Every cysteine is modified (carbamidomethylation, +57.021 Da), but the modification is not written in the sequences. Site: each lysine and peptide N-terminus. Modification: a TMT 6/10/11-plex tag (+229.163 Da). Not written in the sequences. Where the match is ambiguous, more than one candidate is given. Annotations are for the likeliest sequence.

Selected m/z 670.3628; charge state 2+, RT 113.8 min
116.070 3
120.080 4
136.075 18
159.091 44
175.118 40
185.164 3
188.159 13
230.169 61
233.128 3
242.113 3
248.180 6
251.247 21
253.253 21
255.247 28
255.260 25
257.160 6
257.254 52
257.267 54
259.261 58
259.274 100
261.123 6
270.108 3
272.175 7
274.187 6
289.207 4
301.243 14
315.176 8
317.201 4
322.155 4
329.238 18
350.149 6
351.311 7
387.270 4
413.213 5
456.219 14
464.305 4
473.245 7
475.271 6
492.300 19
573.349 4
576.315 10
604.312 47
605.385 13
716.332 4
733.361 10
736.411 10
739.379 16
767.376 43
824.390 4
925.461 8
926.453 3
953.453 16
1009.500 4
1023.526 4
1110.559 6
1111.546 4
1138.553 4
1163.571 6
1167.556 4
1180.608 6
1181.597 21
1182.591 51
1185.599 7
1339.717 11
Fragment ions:
  175.118 y1 +R
  274.187 y2 +V
  387.270 y3 +I
  573.349 y4 +W
  736.411 y5 +Y
  1023.526 y8 +GTE
  317.201 b1 +S
  475.271 b3 +GT
  604.312 b4 +E
  767.376 b5 +Y
  953.453 b6 +W
  257.160 y2-NH3
  289.207 a1
  576.315 a4
  739.379 a5
  925.461 a6
  1339.717 prec
  136.075 immonium Y
  159.091 immonium W
  230.169 tag ion
Proposed peptide: SGTEYWIVR (confidence 0.99)
Modifications: only the fixed ones | Formula: C59[13C]4H95N14[15N]O17 | Theoretical neutral mass: 1338.7135 Da | Precursor mass error: -1.8 ppm | Explained intensity: 35% | Bond coverage: 7 of 8 | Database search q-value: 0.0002 | Protein match: cathepsin X (MGAL_10B028972, A0A8B6GVJ2) | Residues: 247-255 | Taxon: Mytilus galloprovincialis | Measured neutral mass: 1338.711 Da | Stretches of unproven order: G2-T3

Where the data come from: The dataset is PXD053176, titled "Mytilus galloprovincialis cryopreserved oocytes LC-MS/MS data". Sampled organism(s): Mytilus galloprovincialis. Experimental condition: material: oocytes; multiplexed conditions: seawater control, DMSO 1.5 M, ethylene glycol 1.5 M, each cryoprotectant with flash freezing or monitored slow freezing; fraction: 5. The protease used was trypsin. Acquisition instrument: LTQ Orbitrap Elite.